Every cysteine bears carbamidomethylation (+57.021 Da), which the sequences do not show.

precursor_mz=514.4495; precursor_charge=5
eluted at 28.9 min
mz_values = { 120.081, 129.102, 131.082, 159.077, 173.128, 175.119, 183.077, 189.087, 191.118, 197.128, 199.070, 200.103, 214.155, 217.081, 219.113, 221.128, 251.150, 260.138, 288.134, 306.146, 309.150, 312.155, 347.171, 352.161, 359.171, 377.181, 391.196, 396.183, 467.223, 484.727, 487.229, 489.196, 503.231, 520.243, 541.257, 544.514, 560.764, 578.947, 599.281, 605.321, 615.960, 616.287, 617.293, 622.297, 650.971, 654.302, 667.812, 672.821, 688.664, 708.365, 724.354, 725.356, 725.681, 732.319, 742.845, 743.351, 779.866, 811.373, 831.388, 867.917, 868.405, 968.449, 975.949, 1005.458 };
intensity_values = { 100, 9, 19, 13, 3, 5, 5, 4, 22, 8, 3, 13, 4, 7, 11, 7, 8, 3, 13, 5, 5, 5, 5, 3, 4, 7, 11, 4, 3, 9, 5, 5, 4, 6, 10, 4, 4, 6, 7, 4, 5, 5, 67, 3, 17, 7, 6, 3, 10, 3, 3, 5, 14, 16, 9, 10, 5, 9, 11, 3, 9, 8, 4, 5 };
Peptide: GTFAQLSELHCDKLHVDPEN(-nh3)FK [likely]
Precursor neutral mass: 2567.211 Da
Explained peaks: {"imm F": 120.081, "y1-H2O": 129.102, "a2": 131.082, "b2": 159.077, "internal SE-CO": 189.087, "internal FA-CO": 191.118, "internal SE-H2O": 199.070, "internal AQ": 200.103, "internal SE": 217.081, "internal FA": 219.113, "internal LH": 251.150, "b3-H2O": 288.134, "b3": 306.146, "y5++": 309.150, "internal VDP": 312.155, "internal FAQ": 347.171, "internal HVD": 352.161, "b4-H2O": 359.171, "b4": 377.181, "y3": 391.196, "internal SELH": 467.223, "y8++": 484.727, "b5-H2O": 487.229, "y4": 520.243, "y13+++": 541.257, "y14+++": 578.947, "y5-H2O": 599.281, "y10++": 605.321, "y5": 617.293, "y16+++": 650.971, "y17+++": 688.664, "y6": 732.319, "y12++": 742.845, "y12++ 13C": 743.351, "y13++": 811.373, "y7": 831.388, "y14++": 867.917, "y8": 968.449, "y16++": 975.949}

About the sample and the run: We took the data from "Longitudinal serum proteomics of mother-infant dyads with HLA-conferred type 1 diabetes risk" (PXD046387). The sample originates from Homo sapiens. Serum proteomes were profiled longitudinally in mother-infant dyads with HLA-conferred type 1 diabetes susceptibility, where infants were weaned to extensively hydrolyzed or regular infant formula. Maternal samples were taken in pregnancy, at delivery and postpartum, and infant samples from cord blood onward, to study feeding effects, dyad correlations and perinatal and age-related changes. Sample conditions: material: cord blood serum; clinical group: HLA-conferred type 1 diabetes risk; time: birth. The protease used was trypsin. The instrument in this experiment was Q Exactive HF; ions were fragmented by HCD.